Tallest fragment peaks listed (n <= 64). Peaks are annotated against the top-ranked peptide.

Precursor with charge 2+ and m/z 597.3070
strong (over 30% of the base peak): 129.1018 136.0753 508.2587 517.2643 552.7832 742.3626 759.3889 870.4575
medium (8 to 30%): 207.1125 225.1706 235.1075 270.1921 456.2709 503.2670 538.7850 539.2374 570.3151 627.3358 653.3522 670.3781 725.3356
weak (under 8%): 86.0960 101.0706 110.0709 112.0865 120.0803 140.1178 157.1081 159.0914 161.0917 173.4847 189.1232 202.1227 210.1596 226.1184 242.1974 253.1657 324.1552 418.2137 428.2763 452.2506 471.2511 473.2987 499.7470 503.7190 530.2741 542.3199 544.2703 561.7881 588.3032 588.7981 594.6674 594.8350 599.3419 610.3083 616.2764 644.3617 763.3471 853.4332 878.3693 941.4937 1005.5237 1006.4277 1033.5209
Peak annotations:
86.0960: immonium L/I
112.0865: immonium R-NH3
136.0753: immonium Y
159.0914: immonium W
161.0917: y2+
207.1125: int(YA-CO)
235.1075: int(YA)
242.1974: a2+
253.1657: b2-NH3+
270.1921: b2+
324.1552: y3+
428.2763: a3+
452.2506: y4+
456.2709: b3+
508.2587: b8-H2O++
517.2643: b8++
542.3199: a4+
544.2703: b9-NH3++
552.7832: b9++
570.3151: b4+
588.3032: p-H2O++
588.7981: p-NH3++
599.3419: a5+
610.3083: b5-NH3+
627.3358: b5+
725.3356: b6-NH3+
742.3626: b6+
853.4332: b7-NH3+
870.4575: b7+
1005.5237: a8+
1033.5209: b8+
Putative IDs:
  RLWNGDKYAA, almost certain, 99%
PTMs: none | Formula: C54H80N16O15 | Precursor error: +0.5 ppm | Backbone bonds with an ion: 8 of 9 | Protein: E3 ubiquitin-protein ligase TRIM39 (TRIM39, Q9HCM9) | Location: 432-441 | Order not fixed by the main ion series: R1-L2
Probably co-isolated: KM(+15.99)PDQFDQAV (2+), giving y2+ 189.1232, b5+ 616.2764, b6+ 763.3471, b7+ 878.3693, b8+ 1006.4277

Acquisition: Taxon: Homo sapiens. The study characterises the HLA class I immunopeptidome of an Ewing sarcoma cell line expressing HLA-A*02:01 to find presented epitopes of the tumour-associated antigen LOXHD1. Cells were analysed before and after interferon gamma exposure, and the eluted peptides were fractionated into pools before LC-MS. Sample conditions: run type: fraction series; strain: SK-N-MC expressing HLA-A*02:01; material: cells; health: Ewing sarcoma; treatment: interferon gamma; dose: 100 IU/mL; time: 24 h; extract: HLA class I peptides (bb7.2 immunoprecipitation); fraction: 6. Digestion: none; peptides measured without protease treatment. The spectra come from Orbitrap Fusion, and fragmentation was by HCD.